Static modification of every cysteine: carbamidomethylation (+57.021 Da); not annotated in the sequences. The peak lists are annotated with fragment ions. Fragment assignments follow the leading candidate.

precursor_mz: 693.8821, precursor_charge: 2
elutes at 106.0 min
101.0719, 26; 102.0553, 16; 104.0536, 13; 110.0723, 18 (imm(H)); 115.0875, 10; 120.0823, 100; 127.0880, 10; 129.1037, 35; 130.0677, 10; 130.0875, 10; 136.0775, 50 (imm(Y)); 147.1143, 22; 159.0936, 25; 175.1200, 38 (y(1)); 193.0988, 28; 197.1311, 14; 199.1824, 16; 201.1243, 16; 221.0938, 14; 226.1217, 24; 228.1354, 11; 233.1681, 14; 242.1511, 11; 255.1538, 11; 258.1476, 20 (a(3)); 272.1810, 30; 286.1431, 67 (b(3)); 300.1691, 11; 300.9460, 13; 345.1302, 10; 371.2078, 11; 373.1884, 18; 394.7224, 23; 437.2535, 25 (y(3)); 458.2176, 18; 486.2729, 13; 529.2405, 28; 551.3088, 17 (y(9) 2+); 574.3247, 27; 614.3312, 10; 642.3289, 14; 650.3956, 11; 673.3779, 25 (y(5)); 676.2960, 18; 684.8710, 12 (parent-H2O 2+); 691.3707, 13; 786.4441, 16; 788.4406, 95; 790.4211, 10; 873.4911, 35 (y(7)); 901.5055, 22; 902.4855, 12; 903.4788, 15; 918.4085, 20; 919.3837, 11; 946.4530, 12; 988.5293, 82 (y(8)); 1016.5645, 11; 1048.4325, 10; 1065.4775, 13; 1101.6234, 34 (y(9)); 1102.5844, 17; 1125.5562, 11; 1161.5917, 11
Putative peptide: DGLIDSLVHYVR (secure)
Modifications: none; Molecular formula: C62H99N17O19; Precursor error: +13.9 ppm; Cleavages seen: 6 of 11; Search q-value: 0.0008; Protein's organism: Homo sapiens; Precursor neutral mass: 1385.750 Da; Peptide ends: one end was not made by the enzyme

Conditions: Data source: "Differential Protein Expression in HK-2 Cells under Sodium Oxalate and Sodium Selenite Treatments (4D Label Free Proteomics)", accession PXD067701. The biological material was derived from Homo sapiens. The sample: strain: HK-2; material: cells. Digestion protease: trypsin. Fragmentation was carried out by HCD, with Q Exactive as the instrument.